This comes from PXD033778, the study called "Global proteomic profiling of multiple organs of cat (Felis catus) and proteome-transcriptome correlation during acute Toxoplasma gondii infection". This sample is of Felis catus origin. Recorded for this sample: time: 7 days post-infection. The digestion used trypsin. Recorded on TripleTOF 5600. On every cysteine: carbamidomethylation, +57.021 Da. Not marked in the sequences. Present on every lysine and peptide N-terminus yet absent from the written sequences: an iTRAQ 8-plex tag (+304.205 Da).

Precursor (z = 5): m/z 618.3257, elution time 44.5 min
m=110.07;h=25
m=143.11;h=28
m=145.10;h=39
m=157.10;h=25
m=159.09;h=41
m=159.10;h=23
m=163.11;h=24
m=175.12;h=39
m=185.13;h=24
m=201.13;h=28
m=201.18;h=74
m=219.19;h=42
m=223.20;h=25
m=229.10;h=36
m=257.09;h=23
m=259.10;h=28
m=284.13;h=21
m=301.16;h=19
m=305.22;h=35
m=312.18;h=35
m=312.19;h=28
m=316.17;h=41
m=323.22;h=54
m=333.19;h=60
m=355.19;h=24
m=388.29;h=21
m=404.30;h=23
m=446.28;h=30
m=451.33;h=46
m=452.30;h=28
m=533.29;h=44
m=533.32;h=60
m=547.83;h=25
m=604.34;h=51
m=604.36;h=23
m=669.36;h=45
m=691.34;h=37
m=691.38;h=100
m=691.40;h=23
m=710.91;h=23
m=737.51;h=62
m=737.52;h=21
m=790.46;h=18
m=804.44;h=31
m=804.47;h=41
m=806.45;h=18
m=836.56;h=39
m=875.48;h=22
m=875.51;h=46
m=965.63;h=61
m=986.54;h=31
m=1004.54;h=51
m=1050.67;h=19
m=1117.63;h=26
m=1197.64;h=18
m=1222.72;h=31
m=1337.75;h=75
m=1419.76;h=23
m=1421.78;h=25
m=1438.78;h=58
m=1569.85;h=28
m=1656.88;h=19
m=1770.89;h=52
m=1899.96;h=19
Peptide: KVEEQDTMSDQALEALSASLGTR
Conf.: 99%
Could also be: none
Modified residues: only the fixed ones; Mass error: -3.0 ppm; Explained intensity: 38%; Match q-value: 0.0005; Measured neutral mass: 3086.592 Da; Residues whose order the peaks leave open: V2-E3, D10-Q11, A18-S19, G21-T22
Fragment ions: y1 175.12; y3-NH3 316.17; y3 333.19; y4 446.28; b4 2+ 547.83; y6 604.34; y7 691.38; b7-H2O 2+ 710.91; b1 737.52; y8 804.44; y9 875.48; b3 965.63; y10-H2O 986.54; y10 1004.54; y11 1117.63; b5 1222.72; b6 1337.75; b7-NH3 1421.78; b7 1438.78; b8 1569.85; b9 1656.88; b11 1899.96